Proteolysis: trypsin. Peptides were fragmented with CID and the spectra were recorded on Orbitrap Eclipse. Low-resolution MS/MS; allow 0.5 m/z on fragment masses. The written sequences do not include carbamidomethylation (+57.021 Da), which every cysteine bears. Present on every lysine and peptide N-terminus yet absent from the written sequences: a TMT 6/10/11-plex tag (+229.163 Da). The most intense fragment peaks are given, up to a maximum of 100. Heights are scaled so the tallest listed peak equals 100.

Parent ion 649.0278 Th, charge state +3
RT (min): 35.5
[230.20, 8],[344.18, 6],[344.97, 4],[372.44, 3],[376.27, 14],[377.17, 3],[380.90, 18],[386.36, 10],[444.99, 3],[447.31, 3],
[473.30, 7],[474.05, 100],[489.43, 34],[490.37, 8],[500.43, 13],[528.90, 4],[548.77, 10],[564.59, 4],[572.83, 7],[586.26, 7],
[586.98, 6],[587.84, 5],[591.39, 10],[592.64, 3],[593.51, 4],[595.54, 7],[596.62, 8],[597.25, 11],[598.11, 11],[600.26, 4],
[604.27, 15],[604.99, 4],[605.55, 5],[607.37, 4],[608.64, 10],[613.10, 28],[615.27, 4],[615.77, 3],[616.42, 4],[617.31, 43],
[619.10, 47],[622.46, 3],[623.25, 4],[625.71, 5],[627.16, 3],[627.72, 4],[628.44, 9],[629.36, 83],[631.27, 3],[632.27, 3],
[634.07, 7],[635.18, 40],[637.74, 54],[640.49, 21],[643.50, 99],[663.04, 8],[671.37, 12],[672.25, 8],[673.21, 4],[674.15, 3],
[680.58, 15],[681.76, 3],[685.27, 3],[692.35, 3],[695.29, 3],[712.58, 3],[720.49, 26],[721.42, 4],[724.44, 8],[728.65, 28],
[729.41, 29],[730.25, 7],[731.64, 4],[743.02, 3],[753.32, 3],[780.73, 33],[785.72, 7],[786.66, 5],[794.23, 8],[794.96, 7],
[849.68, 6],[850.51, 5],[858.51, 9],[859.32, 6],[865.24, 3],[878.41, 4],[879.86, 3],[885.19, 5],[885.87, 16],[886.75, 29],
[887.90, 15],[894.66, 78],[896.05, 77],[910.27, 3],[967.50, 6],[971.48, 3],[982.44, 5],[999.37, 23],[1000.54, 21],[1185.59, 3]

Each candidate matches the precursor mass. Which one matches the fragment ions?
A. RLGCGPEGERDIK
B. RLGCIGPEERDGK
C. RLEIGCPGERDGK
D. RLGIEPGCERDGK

Result: A, RLGCGPEGERDIK. Matches among the b and y ions: 19 for A, 8 for B, 6 for C and 7 for D.

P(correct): 99%
Explained peaks: y(1) +K (376.27), y(2) +I (489.43), y(3) +D (604.27), y(4) 2+ +R (380.90), y(6) 2+ +GE (474.05), y(9) 2+ +GPE (615.27), y(10) 2+ +C (695.29), y(12) 2+ +LG (780.73), b(1) +R (386.36), b(7) (999.37), b(7) 2+ (500.43), b(9) +GE (1185.59), b(10) 2+ +R (671.37), b(11) 2+ +D (728.65), y(1) isotope (377.17), y(2) isotope (490.37)